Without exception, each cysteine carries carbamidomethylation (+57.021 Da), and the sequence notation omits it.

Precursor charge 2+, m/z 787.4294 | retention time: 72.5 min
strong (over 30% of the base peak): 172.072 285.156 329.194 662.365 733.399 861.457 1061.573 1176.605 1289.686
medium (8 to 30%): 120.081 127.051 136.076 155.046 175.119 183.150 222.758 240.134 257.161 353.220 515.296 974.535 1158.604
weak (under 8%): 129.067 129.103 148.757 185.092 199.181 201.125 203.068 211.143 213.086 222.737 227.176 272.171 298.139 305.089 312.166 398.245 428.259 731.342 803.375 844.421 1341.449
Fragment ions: imm. F (120.081), b2-NH3 (155.046), b2 (172.072), y1 (175.119), int. IL-CO (199.181), int. SL (201.125), int. DS (203.068), int. IL (227.176), a3 (257.161), y2 (272.171), b3 (285.156), y3-NH3 (312.166), y3 (329.194), b4 (398.245), y4 (428.259), y5 (515.296), y6 (662.365), y7 (733.399), y8 (861.457), y9 (974.535), y10 (1061.573), y11-H2O (1158.604), y11 (1176.605), y12 (1289.686)
Best candidate: GNILDSLQAFSVGPR
Reliability: 90%
Elemental formula: C69H112N20O22 | Calculated mass: 1572.8260 Da | Precursor error: +11.6 ppm | Intensity explained: 82% | Bonds covered: 13 of 14 | Species: Sordaria macrospora | Precursor neutral mass: 1572.844 Da | Residues whose order the peaks leave open: G1-N2

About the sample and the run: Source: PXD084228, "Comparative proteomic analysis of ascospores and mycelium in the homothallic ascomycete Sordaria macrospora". Sample source (organism): Sordaria macrospora. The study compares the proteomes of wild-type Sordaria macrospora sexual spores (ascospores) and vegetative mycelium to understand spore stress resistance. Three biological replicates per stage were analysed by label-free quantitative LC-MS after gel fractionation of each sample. Proteins were digested with trypsin. Instrument: Q Exactive HF; fragmentation: HCD.